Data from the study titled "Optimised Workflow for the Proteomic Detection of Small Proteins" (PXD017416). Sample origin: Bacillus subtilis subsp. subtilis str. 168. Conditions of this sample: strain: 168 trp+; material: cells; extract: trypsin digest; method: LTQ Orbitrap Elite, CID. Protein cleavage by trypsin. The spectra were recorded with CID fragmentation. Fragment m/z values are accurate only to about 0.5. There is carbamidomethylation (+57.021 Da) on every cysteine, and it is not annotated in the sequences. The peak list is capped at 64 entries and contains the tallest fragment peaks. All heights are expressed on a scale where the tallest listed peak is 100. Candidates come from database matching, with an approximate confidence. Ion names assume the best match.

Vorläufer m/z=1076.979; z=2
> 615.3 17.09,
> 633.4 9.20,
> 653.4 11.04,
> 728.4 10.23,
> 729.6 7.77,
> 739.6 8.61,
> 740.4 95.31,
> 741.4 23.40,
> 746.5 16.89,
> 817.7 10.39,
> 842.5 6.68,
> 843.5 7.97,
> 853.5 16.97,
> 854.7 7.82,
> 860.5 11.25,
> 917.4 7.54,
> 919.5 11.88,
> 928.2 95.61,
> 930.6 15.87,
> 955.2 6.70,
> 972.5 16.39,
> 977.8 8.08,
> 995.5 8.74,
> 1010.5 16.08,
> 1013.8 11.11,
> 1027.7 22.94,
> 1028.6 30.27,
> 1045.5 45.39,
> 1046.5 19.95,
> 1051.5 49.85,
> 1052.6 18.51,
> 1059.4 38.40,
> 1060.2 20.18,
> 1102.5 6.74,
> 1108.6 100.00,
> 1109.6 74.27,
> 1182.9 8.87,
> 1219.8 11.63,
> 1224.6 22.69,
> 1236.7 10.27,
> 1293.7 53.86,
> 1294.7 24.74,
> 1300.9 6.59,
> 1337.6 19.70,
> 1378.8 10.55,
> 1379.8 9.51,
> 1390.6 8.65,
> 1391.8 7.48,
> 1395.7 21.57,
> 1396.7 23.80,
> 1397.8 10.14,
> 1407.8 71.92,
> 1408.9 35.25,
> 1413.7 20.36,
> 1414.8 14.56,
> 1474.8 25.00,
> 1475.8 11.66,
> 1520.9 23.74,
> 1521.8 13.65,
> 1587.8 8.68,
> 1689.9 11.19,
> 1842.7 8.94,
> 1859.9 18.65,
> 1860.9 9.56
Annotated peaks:
mz,ion
615.3,b6-H2O
633.4,b6
653.4,y5
728.4,b7-H2O
740.4,y6
741.4,y6 13C
746.5,b7
842.5,b8-H2O
843.5,b8-NH3
853.5,y7
854.7,y7 13C
860.5,b8
917.4,b9
1045.5,b10
1046.5,b10 13C
1051.5,y9
1052.6,y9 13C
1102.5,b11
1108.6,y10
1109.6,y10 13C
1236.7,y11
1293.7,y12
1294.7,y12 13C
1395.7,b14-H2O
1396.7,b14-NH3
1397.8,b14-NH3 13C
1407.8,y13
1408.9,y13 13C
1413.7,b14
1414.8,b14 13C
1520.9,y14
1521.8,y14 13C
1587.8,a16
1859.9,b18
1860.9,b18 13C
What it could be:
#1 TGDETEINGQGPTISDEDFK, 99%
Formula: C89H137N23O39
Monoisotopic mass: 2151.9444 Da
Backbone bonds with an ion: 10 of 19
Protein's organism: Bacillus subtilis
Observed mass: 2151.943 Da
Residues the ladder does not order: T1-E6, P12-T13, D16-D18, F19-K20